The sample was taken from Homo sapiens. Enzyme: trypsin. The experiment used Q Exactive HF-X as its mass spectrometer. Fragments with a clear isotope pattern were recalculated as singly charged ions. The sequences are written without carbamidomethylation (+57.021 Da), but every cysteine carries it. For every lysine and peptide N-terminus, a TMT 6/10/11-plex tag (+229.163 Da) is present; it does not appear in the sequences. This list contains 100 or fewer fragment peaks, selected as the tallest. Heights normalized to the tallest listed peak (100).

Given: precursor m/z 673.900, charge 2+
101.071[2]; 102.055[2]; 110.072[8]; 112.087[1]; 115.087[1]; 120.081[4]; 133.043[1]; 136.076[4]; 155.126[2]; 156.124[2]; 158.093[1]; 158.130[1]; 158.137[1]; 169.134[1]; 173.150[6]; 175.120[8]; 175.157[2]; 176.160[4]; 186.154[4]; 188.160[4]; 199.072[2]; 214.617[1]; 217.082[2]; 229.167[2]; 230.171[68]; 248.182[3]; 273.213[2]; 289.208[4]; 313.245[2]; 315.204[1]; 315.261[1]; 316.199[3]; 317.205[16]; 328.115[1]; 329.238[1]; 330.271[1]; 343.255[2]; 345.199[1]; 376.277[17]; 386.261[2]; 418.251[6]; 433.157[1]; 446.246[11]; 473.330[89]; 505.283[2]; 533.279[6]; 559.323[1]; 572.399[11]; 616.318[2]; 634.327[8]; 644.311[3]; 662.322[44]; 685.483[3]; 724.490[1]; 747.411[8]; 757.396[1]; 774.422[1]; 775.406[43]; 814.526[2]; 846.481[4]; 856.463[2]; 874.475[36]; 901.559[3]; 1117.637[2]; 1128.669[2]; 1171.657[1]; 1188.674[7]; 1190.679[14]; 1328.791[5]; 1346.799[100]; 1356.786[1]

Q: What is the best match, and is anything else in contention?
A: SESEIVPK (prob. 99%)

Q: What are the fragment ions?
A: imm. E (102.055), internal-ES-H2O (199.072), internal-ES (217.082), tag ion (230.171), a1 (289.208), b1 (317.205), y1 (376.277), a2 (418.251), b2 (446.246), y2 (473.330), a3 (505.283), b3 (533.279), y3 (572.399), a4 (634.327), b4-H2O (644.311), b4 (662.322), y4 (685.483), a5 (747.411), b5-H2O (757.396), b5 (775.406), y5 (814.526), a6 (846.481), b6-H2O (856.463), b6 (874.475), y6 (901.559), p (1346.799)

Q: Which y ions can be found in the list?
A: y1, y2, y3, y4, y5 and y6.

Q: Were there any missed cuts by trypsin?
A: It has none.

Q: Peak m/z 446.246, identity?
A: For m/z 446.246, the assignment is b2: the first 2 residues (SE), charge 1+.